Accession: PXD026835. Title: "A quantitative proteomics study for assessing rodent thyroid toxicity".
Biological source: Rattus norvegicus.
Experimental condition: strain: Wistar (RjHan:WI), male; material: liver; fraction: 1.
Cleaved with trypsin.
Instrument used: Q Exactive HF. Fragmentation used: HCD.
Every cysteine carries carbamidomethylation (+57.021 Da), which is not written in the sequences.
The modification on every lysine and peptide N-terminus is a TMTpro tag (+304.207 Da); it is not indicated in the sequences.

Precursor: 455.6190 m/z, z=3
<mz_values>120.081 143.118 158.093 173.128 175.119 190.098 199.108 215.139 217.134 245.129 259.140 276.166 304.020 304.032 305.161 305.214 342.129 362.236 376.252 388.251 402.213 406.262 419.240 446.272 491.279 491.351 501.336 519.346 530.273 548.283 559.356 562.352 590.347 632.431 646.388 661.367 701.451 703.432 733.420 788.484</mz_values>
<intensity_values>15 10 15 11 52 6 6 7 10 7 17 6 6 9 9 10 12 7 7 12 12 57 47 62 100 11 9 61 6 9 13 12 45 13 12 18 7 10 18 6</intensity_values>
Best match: TLLSSLGITR - near certain
Modifications: only the fixed ones
Molecular formula: C54[13C]7H110N14[15N]2O18
Calculated monoisotopic mass: 1363.8360 Da
Backbone bonds with an ion: 8 of 9
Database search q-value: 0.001
Protein match: Alpha-1-antiproteinase (Serpina1, P17475)
Position in protein: 319-328
Observed mass: 1363.835 Da
Residues the ladder does not order: G7-I8
Labelled peaks:
y1	175.12
y2	276.17
y4	446.27
y5	559.36
y6	646.39
y7	733.42
b1	406.26
b2	519.35
b3	632.43
y1-NH3	158.09
y2-NH3	259.14
b2-H2O	501.34
b4-H2O	701.45
b5-H2O	788.48
a2	491.35
int. IT	215.14
whole tag	305.21